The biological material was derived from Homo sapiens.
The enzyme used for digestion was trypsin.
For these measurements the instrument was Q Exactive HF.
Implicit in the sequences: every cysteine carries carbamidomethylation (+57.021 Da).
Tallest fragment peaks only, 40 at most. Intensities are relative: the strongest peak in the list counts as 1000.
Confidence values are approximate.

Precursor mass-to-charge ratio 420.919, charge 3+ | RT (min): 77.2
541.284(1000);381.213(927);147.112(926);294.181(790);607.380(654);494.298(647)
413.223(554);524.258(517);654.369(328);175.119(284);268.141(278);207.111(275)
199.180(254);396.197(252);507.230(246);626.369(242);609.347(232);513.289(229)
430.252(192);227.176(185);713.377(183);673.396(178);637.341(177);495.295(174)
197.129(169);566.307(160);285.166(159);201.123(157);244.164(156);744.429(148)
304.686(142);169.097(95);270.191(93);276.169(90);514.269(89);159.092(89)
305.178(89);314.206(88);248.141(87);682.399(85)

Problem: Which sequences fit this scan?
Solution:
1) QRQQILLSFK (99%)

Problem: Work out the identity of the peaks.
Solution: 147.112 -> y1, 199.180 -> internal IL-28, 201.123 -> internal LS, 227.176 -> internal IL, 268.141 -> b2-17, 276.169 -> y2-18, 285.166 -> b2, 294.181 -> y2, 314.206 -> internal LLS, 381.213 -> y3, 396.197 -> b3-17, 413.223 -> b3, 494.298 -> y4, 513.289 -> a4, 524.258 -> b4-17, 541.284 -> b4, 607.380 -> y5, 626.369 -> a5, 637.341 -> b5-17, 654.369 -> b5

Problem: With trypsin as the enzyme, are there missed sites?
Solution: It contains 1, located after R2.